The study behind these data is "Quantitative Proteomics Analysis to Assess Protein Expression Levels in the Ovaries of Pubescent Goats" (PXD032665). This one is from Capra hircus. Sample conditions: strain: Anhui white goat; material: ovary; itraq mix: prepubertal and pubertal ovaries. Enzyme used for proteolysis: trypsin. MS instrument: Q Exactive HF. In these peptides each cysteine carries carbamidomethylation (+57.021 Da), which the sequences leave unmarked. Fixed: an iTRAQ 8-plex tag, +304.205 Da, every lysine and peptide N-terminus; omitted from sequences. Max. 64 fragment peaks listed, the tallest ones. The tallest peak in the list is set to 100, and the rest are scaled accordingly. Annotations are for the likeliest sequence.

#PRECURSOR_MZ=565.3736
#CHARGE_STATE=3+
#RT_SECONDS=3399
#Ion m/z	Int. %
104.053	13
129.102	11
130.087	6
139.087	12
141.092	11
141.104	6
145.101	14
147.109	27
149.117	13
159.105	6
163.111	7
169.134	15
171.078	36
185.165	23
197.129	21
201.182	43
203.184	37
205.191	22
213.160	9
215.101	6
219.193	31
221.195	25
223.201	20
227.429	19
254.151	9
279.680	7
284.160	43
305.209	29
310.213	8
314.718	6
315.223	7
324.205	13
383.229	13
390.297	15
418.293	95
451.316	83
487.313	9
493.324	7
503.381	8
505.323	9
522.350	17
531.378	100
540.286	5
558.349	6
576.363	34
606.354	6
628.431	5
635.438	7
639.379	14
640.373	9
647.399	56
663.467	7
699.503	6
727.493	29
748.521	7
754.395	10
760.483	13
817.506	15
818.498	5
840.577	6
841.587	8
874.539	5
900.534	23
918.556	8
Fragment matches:
y1 451.316
y3 663.467
b1 418.293
b2 505.323
b3 576.363
b4 647.399
b5 760.483
b6 817.506
b7 918.556
b2-H2O 487.313
b3-H2O 558.349
b7-H2O 900.534
a1 390.297
intact tag 305.209
Proposed peptides:
- ISAALGTLVLK | very strong
Intensity explained: 34%
Backbone bonds with an ion: 9 of 10
Order not shown by the fragments: V9-L10